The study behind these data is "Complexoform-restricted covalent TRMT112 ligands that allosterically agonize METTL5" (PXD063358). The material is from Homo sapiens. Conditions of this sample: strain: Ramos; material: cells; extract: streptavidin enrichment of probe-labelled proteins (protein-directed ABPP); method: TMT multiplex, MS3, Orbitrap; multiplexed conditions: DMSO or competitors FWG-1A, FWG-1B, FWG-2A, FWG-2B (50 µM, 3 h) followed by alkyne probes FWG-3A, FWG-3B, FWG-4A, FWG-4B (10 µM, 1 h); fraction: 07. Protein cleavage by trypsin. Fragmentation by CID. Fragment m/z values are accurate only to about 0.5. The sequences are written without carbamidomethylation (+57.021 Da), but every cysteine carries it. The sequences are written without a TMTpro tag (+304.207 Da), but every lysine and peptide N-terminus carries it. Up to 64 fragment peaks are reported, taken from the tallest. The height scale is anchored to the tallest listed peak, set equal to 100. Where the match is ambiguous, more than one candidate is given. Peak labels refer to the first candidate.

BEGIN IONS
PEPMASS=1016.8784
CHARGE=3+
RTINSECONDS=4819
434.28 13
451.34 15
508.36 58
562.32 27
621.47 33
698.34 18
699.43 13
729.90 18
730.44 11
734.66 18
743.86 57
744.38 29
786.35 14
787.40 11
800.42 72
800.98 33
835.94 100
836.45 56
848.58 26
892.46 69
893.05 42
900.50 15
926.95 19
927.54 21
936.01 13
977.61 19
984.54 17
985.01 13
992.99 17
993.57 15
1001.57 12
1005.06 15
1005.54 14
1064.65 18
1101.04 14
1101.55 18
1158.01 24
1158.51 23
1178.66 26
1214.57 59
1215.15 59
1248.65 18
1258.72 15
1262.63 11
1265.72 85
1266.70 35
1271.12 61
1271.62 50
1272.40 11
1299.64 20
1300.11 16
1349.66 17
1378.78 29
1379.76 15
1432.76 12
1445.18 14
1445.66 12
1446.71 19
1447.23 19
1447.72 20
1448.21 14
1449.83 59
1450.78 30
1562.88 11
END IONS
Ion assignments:
451.34,y1
508.36,y2
621.47,y3
734.66,y4
848.58,y5
977.61,y6
1064.65,y7
1178.66,y8
1265.72,y9
1378.78,y10
1449.83,y11
1562.88,y12
434.28,b1
562.32,b2
900.50,b5
1001.57,b6
1349.66,b9
743.86,b10^2
800.42,b11^2
835.94,b12^2
892.46,b13^2
936.01,b14^2
992.99,b15^2
1101.04,b17^2
1158.01,b18^2
1214.57,b19^2
1271.12,b20^2
1299.64,b21^2
1248.65,y9-NH3
1432.76,y11-NH3
926.95,b14-H2O^2
1266.70,y9 13C
1379.76,y10 13C
1450.78,y11 13C
Shortlist:
* EQPQLTSTCHIAISNSENLLGK | 99%
PTMs: only the fixed ones; Chemical formula: C118[13C]14H220N32[15N]4O43S; Mass error: -2.4 ppm; Explained intensity: 63%; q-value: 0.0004; Organism: Homo sapiens